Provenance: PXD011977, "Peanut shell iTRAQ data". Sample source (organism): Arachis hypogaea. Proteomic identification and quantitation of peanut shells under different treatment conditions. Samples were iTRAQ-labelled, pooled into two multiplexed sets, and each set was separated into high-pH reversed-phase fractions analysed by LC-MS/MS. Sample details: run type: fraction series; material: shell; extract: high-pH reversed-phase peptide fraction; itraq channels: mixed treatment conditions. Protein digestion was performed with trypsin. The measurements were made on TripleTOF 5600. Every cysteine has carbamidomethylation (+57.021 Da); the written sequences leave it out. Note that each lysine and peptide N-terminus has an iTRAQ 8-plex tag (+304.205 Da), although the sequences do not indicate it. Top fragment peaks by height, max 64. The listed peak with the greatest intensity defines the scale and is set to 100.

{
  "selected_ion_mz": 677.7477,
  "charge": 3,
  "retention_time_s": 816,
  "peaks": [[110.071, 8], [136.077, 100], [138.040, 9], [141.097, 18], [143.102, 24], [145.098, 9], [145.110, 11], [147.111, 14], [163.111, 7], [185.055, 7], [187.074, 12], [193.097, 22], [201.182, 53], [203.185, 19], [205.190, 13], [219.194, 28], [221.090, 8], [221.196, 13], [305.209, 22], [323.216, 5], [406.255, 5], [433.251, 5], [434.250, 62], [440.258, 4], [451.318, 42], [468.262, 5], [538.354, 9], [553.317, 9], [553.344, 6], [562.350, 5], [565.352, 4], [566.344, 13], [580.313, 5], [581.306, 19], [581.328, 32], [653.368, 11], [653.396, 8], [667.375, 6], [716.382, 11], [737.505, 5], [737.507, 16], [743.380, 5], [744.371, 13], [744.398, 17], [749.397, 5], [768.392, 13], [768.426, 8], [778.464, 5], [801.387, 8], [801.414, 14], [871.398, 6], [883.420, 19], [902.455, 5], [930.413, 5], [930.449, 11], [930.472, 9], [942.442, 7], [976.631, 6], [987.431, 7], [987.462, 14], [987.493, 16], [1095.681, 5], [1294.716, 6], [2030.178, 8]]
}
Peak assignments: 451.318 y1 +K, 538.354 y2 +S, 667.375 y3 +E, 1294.716 y10, 737.507 b1 +K, 976.631 b4 +PAA, 562.350 b5++ +F, 553.344 b5-H2O++, 305.209 cleaved tag
First choice: KPAAFAGIESK (90%)
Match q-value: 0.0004
Order not fixed by the main ion series: P2-A4, A6-I8